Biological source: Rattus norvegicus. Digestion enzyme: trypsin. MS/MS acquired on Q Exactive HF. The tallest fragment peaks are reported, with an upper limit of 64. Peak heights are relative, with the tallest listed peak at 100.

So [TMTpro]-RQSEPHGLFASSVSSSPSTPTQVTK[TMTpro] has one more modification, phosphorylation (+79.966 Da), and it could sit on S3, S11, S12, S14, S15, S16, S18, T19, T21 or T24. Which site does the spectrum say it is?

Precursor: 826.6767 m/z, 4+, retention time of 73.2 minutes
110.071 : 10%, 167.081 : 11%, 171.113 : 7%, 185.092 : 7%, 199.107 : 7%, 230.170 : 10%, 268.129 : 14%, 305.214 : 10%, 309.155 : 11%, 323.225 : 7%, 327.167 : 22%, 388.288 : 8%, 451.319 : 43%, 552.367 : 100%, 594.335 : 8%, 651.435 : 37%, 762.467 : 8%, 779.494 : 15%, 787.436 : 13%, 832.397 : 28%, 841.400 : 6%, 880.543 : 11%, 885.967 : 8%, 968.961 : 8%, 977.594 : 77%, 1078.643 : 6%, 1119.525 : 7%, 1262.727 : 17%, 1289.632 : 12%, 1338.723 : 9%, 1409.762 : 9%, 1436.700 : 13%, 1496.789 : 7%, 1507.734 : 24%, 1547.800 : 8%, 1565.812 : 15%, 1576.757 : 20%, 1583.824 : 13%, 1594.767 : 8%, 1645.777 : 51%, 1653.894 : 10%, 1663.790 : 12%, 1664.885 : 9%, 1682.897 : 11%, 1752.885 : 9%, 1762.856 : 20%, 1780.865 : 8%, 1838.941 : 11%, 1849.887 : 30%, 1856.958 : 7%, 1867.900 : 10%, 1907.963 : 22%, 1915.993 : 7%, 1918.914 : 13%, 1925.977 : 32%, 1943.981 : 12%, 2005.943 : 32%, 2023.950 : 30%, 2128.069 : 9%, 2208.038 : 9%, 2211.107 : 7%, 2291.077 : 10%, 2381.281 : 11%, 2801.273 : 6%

S3 fits b8 at 1289.632, b9 at 1436.700 and b10 at 1507.734; the alternative, S11, fails to. Checked against b8 at 1289.632, b9 at 1436.700 and b10 at 1507.734: S3 fits, no fit for S12. With the modification on S3 there is a fit to b8 at 1289.632, b9 at 1436.700 and b10 at 1507.734; with it on S14 there is not. The modification is assigned to S3: [TMTpro]-RQS[Phospho]EPHGLFASSVSSSPSTPTQVTK[TMTpro].

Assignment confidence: 99%
Identified fragments:
- y2, 552.367
- y6, 977.594
- y1, 451.319
- y3, 651.435
- b14-H2O, 1849.887
- b16-H2O, 2023.950
- b12-H2O++, 832.397
- b10, 1507.734
- int(PTQ), 327.167
- b11-H2O, 1576.757
- b13-H2O, 1762.856
- y9, 1262.727
- y4, 779.494
- b12-H3PO4, 1583.824
- b9, 1436.700
- b4-H3PO4, 787.436
- b8, 1289.632
- b16-H3PO4, 1943.981
- b12-H2O, 1663.790
- y5, 880.543
- int(PTQ-H2O), 309.155
- int(SP-H2O), 167.081
- b13-H3PO4, 1682.897
- cleaved tag, 305.214
- b14, 1867.900
- H immonium, 110.071
- b18-H3PO4, 2128.069
- b10-H3PO4, 1409.762
- b9-H3PO4, 1338.723
- b18-H2O, 2208.038
- b11, 1594.767
- b13, 1780.865
- y4-NH3, 762.467
- b15-H2O++, 968.961
- b11-H3PO4, 1496.789
- b15-H3PO4, 1856.958
- b6, 1119.525
- int(GL), 171.113
- int(TP), 199.107
- int(SP), 185.092
- y7, 1078.643
- b12++, 841.400